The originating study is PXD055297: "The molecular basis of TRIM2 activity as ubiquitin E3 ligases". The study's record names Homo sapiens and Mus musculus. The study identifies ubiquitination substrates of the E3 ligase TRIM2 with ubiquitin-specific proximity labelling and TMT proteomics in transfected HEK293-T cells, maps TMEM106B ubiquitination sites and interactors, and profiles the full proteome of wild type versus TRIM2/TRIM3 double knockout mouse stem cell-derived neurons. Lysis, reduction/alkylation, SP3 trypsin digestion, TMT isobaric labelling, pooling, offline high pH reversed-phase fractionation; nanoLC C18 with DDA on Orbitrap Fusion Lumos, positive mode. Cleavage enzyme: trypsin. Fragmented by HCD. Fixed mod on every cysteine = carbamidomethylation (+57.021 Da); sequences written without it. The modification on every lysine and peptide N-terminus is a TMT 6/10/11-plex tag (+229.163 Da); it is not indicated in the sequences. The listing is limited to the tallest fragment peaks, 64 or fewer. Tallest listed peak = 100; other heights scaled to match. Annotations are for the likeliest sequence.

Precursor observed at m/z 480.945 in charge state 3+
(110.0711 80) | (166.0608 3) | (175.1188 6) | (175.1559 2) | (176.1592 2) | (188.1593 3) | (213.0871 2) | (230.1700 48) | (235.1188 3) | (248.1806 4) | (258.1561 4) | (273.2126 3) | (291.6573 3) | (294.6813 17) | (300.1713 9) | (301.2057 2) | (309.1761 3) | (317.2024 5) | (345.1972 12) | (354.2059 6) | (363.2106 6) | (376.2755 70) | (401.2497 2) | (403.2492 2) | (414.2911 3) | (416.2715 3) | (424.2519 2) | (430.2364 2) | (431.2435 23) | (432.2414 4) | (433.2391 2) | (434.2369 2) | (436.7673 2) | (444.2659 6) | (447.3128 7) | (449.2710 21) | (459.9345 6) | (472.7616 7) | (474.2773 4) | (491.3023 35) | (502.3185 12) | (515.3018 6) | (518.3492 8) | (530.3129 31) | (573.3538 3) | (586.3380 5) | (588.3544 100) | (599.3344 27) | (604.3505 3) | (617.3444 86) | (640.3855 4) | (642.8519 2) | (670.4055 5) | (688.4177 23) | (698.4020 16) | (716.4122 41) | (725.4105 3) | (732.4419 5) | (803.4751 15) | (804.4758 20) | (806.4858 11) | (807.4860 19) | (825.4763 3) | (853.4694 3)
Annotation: 110.0711 is imm. H, 213.0871 is int(PD), 230.1700 is whole tag, 235.1188 is int(HP), 294.6813 is y3^2, 317.2024 is b1, 354.2059 is y4-18^2, 363.2106 is y4^2, 376.2755 is y1, 403.2492 is a2, 431.2435 is b2, 474.2773 is y2-17, 491.3023 is y2, 502.3185 is a3, 530.3129 is b3, 588.3544 is y3, 599.3344 is b4-18, 617.3444 is b4, 688.4177 is a5, 698.4020 is b5-18, 716.4122 is b5, 725.4105 is y4, 825.4763 is a6, 853.4694 is b6
Best match: SNVSVHPDK
Estimated probability: 0.99
Modifications: only the fixed ones; Calculated mass: 1439.8138 Da; Matched intensity: 73%; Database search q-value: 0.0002; Taxon: Mus musculus